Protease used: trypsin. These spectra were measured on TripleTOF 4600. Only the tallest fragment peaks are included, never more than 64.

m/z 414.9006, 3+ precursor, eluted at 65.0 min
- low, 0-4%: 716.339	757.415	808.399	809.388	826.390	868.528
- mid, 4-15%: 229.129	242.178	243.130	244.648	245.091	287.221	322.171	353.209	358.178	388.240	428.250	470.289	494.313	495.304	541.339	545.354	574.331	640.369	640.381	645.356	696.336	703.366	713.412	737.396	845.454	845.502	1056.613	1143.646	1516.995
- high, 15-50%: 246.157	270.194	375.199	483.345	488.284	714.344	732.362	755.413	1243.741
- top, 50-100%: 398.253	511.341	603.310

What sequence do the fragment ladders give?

With a charge of 3+, the precursor at m/z 414.9006 amounts to 1241.680 Da as a neutral molecule.

Here is the y series, read from the C-terminus and starting from water plus a proton (19.018):
y2 246.157: +227.139 = possibly A + R, or L/I + N, or Q + V (order not shown)
y3 375.199: +129.042 = E
y4 488.284: +113.085 = L/I
y5 603.310: +115.026 = D
y6 732.362: +129.052 = E
Beyond the last y ion, up to the whole peptide (MH+): 510.33 = residues not identified by this step

b series, read from the N-terminus, beginning at a proton (1.007):
b2 270.194: +269.187 = possibly L/I + R (order not shown)
b3 398.253: +128.059 = Q
b4 511.341: +113.088 = L/I
b5 640.381: +129.040 = E
b6 755.413: +115.032 = D

Partial sequence: (269.187 Da)QLEDLE(227.139 Da). I and L are not distinguished.

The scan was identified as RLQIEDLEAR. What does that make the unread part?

RL accounts for the 269.187 gap (calc. 269.185).
AR accounts for the 227.139 gap (calc. 227.138).
Calculated mass 1241.673 Da; observed 1241.680 Da.

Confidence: 0.99
Assignments:
- y2-17, 229.129
- y4^2+, 244.648
- y2, 246.157
- b2, 270.194
- y3-17, 358.178
- y3, 375.199
- b3, 398.253
- a4, 483.345
- y4, 488.284
- b4-17, 494.313
- b4, 511.341
- y5, 603.310
- b5, 640.381
- y6-18, 714.344
- y6, 732.362
- b6-18, 737.396
- b6, 755.413